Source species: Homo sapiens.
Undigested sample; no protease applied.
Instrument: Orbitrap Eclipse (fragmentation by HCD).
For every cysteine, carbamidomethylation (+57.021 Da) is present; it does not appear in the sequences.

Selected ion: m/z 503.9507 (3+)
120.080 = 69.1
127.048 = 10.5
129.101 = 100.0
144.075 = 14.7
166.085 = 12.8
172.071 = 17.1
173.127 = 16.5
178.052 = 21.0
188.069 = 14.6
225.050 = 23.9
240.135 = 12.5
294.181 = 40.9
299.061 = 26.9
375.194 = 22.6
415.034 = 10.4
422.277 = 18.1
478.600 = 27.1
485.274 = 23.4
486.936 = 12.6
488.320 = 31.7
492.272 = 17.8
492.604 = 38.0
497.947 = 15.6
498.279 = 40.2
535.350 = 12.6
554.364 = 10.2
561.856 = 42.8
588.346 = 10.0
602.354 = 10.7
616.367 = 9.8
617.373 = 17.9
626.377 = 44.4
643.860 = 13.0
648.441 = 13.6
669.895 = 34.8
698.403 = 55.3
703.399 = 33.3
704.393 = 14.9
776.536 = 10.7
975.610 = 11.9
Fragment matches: y1 at 166.085 | y2 at 294.181 | y3 at 422.277 | y4 at 535.350 | y5 at 648.441 | y6 at 776.536 | y8 2+ at 488.320 | y9 2+ at 561.856 | y10 2+ at 626.377 | y11 2+ at 669.895 | y12 2+ at 698.403 | b2 at 172.071 | y10-H2O 2+ at 617.373 | a2 at 144.075 | precursor-H2O 3+ at 497.947 | precursor-NH3 3+ at 498.279 | imm(F) at 120.080
Likeliest peptide: NGSEFAQKLLKKF (high, 99%)
Modified residues: none; Formula: C70H112N18O19; Precursor error: -3.2 ppm; Neutral mass: 1508.830 Da